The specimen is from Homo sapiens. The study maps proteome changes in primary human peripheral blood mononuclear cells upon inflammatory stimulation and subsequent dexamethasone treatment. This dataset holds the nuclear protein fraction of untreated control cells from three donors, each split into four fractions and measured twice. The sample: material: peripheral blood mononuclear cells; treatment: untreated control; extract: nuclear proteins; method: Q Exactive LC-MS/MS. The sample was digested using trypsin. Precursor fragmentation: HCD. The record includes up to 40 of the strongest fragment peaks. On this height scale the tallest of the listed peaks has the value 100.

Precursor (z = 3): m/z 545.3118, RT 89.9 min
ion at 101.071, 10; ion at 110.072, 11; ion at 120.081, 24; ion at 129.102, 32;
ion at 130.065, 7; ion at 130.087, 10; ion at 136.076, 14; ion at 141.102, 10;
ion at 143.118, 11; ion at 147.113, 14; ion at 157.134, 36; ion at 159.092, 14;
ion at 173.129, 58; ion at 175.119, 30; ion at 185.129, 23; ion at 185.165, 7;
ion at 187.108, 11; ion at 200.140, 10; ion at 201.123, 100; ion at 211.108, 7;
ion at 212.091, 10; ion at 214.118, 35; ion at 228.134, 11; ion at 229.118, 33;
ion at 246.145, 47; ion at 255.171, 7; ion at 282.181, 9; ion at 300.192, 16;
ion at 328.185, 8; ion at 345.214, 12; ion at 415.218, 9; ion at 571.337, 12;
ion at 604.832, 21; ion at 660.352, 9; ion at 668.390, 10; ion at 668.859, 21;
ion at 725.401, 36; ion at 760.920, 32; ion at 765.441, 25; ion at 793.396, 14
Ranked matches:
#1 LALQTGREPPPIWR: 99%
Calculated monoisotopic mass: 1632.9100 Da
Precursor mass error: +2.2 ppm
Intensity explained: 34%
Protein match: Proline-rich protein 12 (PRR12, Q9ULL5)
Residues: 1592-1605
Protein's organism: Homo sapiens
Neutral mass: 1632.914 Da
Order not shown by the fragments: T5-E8, P11-W13
Matched peaks: y1 = 175.12, y4 = 571.34, y5 = 668.39, y6 = 765.44, y10++ = 604.83, y11++ = 668.86, y12++ = 725.40, y13++ = 760.92, b2 = 185.13, y11-NH3++ = 660.35, a2 = 157.13, imm. Q = 101.07, imm. W = 159.09